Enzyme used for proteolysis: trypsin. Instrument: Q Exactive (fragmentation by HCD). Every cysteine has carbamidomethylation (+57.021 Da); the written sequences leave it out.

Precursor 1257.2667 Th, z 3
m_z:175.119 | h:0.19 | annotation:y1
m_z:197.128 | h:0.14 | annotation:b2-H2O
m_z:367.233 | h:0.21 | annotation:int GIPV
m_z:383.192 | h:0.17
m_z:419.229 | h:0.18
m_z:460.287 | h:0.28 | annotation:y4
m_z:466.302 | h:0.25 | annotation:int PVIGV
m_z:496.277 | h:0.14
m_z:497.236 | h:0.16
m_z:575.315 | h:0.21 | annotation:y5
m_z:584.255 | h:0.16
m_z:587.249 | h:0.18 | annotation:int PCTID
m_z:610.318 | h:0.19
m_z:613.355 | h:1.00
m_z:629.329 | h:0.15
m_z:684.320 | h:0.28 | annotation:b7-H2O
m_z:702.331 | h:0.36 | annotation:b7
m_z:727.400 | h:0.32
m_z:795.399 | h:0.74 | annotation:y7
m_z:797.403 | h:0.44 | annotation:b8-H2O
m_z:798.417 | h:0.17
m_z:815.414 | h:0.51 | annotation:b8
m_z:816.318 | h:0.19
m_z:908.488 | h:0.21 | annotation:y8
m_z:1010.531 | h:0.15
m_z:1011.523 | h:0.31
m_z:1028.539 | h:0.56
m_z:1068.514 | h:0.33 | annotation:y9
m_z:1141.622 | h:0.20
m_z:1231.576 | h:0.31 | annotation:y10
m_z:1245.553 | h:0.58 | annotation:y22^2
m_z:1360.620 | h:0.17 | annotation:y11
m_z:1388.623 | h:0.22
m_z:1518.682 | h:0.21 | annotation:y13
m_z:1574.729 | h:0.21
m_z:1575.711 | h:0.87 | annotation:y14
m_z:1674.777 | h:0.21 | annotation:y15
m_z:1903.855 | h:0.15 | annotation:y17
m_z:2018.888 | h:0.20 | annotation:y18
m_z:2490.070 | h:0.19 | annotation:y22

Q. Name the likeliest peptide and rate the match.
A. LTAEETGIPVIGVPCTIDNDVGGTEYCIGYDTALR
Probability correct: 0.99

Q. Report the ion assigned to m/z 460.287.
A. The ion at m/z 460.287 is y4, corresponding to the last 4 residues (TALR), charge 1+.

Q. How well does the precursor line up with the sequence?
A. The error is -2.1 ppm, given a calculated m/z of 1257.2694.